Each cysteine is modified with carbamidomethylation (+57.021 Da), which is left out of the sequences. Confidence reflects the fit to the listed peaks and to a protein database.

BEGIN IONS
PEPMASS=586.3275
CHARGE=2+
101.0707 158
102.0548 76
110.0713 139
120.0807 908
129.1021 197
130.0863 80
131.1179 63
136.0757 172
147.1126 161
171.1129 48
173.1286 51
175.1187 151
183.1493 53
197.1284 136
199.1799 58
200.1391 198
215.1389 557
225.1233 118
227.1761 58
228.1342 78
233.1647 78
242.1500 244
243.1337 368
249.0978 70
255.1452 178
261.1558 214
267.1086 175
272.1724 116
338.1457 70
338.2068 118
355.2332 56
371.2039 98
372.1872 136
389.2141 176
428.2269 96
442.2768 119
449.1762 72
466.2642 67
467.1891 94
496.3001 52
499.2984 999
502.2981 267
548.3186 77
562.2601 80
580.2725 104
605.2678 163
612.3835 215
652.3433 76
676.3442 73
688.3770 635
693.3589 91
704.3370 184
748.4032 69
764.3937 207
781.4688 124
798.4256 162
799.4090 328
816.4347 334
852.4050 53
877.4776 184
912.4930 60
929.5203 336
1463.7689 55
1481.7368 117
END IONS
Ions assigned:
101.0707 → imm Q
102.0548 → a1
129.1021 → y1-H2O
130.0863 → y1-NH3
147.1126 → y1
215.1389 → a2
225.1233 → b2-H2O
243.1337 → b2
261.1558 → y2
338.2068 → b3-H2O
355.2332 → int LLQ
371.2039 → y3-H2O
372.1872 → y3-NH3
389.2141 → y3
428.2269 → int LQW
466.2642 → b4-H2O
502.2981 → y4
652.3433 → b5-H2O
688.3770 → y5
799.4090 → y6-NH3
816.4347 → y6
912.4930 → y7-NH3
929.5203 → y7
Peptide: ELLQWLQNK
Probability: 99%
Theoretical neutral mass: 1170.6397 Da
Precursor error: +0.6 ppm
Matched intensity: 43%
Cleavages seen: 7 of 8
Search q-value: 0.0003
Neutral mass: 1170.640 Da
Residues whose order the peaks leave open: E1-L2

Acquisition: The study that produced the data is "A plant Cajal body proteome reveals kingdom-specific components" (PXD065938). Source species: Nicotiana benthamiana. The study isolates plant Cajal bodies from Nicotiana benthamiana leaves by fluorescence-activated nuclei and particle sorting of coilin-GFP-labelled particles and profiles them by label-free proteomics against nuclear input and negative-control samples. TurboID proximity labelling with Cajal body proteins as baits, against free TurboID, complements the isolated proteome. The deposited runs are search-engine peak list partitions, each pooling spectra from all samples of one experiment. The protein sample was treated with trypsin for digestion. Fragment m/z values are singly charged equivalents where a charge could be assigned, and as recorded otherwise.